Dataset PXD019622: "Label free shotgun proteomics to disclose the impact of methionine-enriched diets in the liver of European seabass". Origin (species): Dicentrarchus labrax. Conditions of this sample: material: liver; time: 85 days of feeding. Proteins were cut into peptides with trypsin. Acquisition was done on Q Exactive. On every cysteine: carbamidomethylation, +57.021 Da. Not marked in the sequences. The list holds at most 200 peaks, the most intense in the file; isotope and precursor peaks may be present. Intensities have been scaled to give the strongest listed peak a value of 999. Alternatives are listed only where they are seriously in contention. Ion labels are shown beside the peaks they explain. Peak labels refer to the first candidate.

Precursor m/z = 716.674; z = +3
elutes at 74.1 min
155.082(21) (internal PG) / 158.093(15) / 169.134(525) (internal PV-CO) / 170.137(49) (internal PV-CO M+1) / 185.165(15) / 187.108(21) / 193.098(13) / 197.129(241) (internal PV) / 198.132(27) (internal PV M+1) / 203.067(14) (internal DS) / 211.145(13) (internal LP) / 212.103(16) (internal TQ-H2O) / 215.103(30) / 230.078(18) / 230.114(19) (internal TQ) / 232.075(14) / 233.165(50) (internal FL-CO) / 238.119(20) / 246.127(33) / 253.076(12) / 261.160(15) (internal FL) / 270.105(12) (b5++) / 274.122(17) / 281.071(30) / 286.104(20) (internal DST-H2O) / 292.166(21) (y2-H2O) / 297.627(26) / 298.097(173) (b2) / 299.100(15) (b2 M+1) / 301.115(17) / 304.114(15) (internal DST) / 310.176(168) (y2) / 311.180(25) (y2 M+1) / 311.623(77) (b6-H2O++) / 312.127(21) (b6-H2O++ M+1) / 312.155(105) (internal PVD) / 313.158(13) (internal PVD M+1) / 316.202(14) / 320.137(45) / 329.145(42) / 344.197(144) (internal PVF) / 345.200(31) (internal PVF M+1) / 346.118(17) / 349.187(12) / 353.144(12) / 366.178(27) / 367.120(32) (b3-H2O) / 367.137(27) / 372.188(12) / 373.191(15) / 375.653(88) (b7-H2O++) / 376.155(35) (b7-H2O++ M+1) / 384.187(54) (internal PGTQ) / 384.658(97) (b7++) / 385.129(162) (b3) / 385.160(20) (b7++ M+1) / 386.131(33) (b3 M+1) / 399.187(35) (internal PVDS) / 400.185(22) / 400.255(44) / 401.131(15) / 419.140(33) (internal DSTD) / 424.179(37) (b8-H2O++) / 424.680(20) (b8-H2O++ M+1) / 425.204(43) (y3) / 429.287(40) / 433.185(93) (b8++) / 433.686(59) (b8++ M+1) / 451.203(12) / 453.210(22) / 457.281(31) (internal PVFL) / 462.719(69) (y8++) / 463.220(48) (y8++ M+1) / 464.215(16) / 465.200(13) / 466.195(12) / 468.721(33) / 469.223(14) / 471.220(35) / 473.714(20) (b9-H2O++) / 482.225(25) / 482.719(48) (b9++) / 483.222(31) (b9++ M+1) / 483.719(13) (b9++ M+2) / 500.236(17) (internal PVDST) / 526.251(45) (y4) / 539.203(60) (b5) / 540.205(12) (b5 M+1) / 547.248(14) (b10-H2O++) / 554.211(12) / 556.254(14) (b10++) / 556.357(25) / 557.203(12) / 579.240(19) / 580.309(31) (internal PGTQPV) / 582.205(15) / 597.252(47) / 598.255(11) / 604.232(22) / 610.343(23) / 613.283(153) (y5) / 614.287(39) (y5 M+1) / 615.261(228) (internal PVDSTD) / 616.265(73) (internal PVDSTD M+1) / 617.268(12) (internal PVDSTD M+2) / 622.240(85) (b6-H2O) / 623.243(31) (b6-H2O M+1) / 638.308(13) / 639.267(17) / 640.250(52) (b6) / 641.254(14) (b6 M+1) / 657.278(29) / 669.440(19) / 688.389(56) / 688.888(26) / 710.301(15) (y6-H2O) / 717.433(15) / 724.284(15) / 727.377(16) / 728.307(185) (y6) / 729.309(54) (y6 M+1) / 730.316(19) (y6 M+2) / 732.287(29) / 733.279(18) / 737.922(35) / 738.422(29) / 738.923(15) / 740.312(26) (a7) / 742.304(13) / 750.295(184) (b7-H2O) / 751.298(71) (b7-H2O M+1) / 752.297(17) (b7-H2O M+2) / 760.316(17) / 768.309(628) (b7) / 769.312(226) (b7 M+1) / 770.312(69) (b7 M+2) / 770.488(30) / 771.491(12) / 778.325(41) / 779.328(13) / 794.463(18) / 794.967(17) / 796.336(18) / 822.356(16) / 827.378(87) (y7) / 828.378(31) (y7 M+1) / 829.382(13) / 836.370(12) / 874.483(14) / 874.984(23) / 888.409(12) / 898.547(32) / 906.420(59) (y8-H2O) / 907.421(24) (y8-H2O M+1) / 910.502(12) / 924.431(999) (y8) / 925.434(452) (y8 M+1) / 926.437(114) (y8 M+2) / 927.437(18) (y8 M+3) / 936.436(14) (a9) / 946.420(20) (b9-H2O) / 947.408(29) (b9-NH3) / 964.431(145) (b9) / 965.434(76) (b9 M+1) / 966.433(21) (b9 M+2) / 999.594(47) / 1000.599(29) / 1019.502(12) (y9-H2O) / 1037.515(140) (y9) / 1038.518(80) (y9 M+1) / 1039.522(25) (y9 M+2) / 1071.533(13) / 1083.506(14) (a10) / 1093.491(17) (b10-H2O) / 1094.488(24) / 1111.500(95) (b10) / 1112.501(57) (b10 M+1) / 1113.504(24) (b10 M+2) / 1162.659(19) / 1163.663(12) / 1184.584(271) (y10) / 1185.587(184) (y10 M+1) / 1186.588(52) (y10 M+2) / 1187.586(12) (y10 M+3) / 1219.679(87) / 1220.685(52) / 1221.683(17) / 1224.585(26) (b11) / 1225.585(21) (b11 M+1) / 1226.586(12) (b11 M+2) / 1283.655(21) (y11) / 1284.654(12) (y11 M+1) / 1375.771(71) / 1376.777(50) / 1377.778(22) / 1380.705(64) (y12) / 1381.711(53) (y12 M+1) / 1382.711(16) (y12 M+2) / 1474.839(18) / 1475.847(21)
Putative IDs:
- CHSPGTQPVFLPVDSTDYK (99%)
Modified residues: only the fixed ones
Elemental formula: C95H142N24O31S
Backbone bonds with an ion: 15 of 18
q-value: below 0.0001
Neutral mass: 2147.000 Da
Another precursor seems to contribute: VDNACLVGVGYTQTLRPGVK, 3+, precursor 716.38. Ions: b2 215.103, b3 329.145, b4 400.185, y4 400.255, y5 556.357, y6 669.440, y7 770.488, b8 829.382, y8 898.547, y9 999.594, y10 1162.659, y11 1219.679, y13 1375.771, y14 1474.839